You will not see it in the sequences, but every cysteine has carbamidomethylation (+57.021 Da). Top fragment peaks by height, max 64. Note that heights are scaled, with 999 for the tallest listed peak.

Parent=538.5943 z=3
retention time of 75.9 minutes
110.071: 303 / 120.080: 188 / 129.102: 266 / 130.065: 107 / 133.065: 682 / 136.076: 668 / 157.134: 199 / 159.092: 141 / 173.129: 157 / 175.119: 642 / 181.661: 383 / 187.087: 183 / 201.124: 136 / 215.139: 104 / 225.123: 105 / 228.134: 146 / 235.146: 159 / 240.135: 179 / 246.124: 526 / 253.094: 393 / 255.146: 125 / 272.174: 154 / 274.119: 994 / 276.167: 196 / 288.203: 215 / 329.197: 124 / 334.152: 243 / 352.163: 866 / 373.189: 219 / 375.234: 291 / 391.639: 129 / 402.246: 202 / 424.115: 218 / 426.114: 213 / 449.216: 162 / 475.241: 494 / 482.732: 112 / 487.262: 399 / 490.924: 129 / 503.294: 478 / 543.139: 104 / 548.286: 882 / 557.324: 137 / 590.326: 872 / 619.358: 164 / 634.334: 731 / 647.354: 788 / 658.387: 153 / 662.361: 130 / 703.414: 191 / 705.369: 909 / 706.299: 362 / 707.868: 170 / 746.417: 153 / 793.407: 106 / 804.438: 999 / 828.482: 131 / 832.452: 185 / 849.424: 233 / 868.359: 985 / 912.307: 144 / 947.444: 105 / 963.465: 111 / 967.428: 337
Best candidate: HDVPVVVYDDWNR
Certainty: very strong, 99%
Modified residues: none
Intensity explained: 35%
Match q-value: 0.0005
Protein's organism: Mycobacterium tuberculosis
Measured neutral mass: 1612.761 Da
Order not fixed by the main ion series: H1-D2, Y8-D10, W11-N12
Peaks accounted for: 110.071 [imm(H)], 136.076 [imm(Y)], 159.092 [imm(W)], 175.119 [y1], 253.094 [b2], 334.152 [b3-H2O], 352.163 [b3], 449.216 [b4], 475.241 [y3], 548.286 [b5], 619.358 [a6], 647.354 [b6], 746.417 [b7], 868.359 [y6], 967.428 [y7]

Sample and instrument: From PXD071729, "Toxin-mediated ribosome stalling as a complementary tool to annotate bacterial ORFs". This one is from Mycobacterium tuberculosis H37Rv. Enzyme: trypsin. Recorded on Orbitrap Eclipse.